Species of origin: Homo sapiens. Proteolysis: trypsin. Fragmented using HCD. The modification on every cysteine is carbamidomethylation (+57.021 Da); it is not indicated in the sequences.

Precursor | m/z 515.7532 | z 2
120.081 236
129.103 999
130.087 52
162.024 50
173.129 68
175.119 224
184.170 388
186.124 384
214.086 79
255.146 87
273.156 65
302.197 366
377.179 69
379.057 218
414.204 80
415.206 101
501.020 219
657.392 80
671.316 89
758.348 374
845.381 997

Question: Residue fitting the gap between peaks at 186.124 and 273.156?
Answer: The match is serine (S): gap 87.032, residue mass 87.032.

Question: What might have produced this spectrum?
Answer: {"GKSSFFSDR": 0.99}

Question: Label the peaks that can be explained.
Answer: y1 at 175.119, y3 at 377.179, y5 at 671.316, y6 at 758.348, y7 at 845.381, b2 at 186.124, b3 at 273.156, b3-H2O at 255.146, imm F at 120.081

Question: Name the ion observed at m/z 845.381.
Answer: m/z 845.381 is due to y7, that is, the last 7 residues (SSFFSDR), charge 1+.

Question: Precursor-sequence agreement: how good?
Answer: With a calculated m/z of 515.7513, the error comes to +3.8 ppm.

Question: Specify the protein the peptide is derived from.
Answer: ATP-dependent RNA helicase DDX3X (DDX3X, O00571), residues 80 to 88.

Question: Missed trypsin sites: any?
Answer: 1 (after K2).